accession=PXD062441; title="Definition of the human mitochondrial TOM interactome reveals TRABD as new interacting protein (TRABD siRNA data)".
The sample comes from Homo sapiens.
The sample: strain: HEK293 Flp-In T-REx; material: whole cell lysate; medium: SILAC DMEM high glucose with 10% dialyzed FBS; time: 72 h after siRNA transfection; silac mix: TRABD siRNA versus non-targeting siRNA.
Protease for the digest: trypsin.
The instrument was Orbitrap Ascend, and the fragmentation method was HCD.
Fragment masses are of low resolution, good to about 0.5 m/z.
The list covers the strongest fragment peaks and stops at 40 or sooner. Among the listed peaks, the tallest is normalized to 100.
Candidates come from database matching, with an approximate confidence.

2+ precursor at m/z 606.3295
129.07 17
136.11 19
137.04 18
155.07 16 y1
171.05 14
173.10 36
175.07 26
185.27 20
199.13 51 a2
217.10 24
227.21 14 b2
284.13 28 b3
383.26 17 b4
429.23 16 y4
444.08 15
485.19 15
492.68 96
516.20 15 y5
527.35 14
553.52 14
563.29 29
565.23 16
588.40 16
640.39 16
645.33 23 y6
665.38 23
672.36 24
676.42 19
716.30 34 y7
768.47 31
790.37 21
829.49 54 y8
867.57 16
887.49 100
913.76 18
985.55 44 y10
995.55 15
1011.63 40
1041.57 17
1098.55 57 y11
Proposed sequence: LLGVLAESC[Carbamidomethyl]GGK[Label:13C(6)15N(2)]
Probability correct: 99%
Modifications: carbamidomethylation on C9 and a heavy SILAC label on K12 | Calculated monoisotopic mass: 1210.6471 Da | Mass error: -2.2 ppm | Cleavages seen: 9 of 11 | Taxon: Homo sapiens | Observed mass: 1210.644 Da | Stretches of unproven order: C9-G11